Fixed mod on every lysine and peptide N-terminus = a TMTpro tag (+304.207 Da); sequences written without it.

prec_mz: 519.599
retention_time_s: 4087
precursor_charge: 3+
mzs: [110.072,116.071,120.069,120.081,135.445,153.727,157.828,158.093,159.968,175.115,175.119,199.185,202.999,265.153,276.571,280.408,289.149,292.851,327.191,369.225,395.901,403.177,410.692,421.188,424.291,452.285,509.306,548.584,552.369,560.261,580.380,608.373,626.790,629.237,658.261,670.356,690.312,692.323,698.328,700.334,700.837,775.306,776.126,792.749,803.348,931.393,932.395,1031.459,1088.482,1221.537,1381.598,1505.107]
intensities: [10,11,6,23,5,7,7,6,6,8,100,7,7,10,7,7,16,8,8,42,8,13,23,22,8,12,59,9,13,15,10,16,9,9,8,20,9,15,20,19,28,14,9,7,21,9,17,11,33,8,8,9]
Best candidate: FGVEQDRMDR (prob. 0.99)
Monoisotopic mass: 1555.7738 Da
Explained intensity: 53%
Cleavages seen: 8 of 9
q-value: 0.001
Protein's organism: Mus musculus
Assignments: 175.119 y1 | 421.188 y3 | 289.149 y4^2 | 692.323 y5 | 410.692 y6^2 | 452.285 b1 | 509.306 b2 | 608.373 b3 | 158.093 y1-17 | 403.177 y3-18 | 560.261 y4-17 | 803.348 y6-17 | 932.395 y7-17 | 1031.459 y8-17 | 1088.482 y9-17 | 424.291 a1 | 580.380 a3 | 120.081 immonium F

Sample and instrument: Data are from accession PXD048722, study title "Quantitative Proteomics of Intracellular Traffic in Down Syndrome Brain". Organism(s): Mus musculus. Recorded for this sample: strain: Ts65Dn x B6C3F1 offspring; material: cerebral cortex synaptic fraction; extract: Triton-insoluble synaptic fraction. Protease: trypsin. The spectra were recorded on Orbitrap Fusion.